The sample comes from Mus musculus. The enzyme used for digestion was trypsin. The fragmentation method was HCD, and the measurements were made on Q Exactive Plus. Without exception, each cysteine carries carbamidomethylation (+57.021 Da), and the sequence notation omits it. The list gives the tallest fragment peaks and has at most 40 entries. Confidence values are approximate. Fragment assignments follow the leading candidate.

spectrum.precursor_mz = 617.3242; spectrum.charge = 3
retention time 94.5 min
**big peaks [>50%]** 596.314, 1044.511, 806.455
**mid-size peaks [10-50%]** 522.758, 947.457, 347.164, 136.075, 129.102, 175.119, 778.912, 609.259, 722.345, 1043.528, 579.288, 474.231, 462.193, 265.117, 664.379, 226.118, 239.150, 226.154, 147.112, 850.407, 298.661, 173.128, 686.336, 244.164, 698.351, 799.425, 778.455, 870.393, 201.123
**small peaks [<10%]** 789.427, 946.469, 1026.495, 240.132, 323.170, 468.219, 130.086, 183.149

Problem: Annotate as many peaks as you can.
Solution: y1 +R (175.119), y3 +GD (347.164), y4 +N(deam) (462.193), y5 +F (609.259), y6 +I (722.345), y7 +Q (850.407), y8 +P (947.457), y8 2+ (474.231), y9 +P (1044.511), y9 2+ (522.758), b2 +KP (226.154), b6 (596.314), b6 2+ (298.661), b8 +PL (806.455), y9-H2O (1026.495), b6-NH3 (579.288), b8-NH3 (789.427), a8 (778.455), int. PQ (226.118), int. PPQ (323.170), int. PAQGN (468.219), int. PPQIFN(deam) (698.351)

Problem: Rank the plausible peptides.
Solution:
  KPAQGNPLPPQIFN(deam)GDR 0.99

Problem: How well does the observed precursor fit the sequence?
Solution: Calculated m/z 617.3234 implies an error of +1.4 ppm.

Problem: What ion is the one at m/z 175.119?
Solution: The ion y1 gives the peak at m/z 175.119; it corresponds to the last residue (R), charge 1+.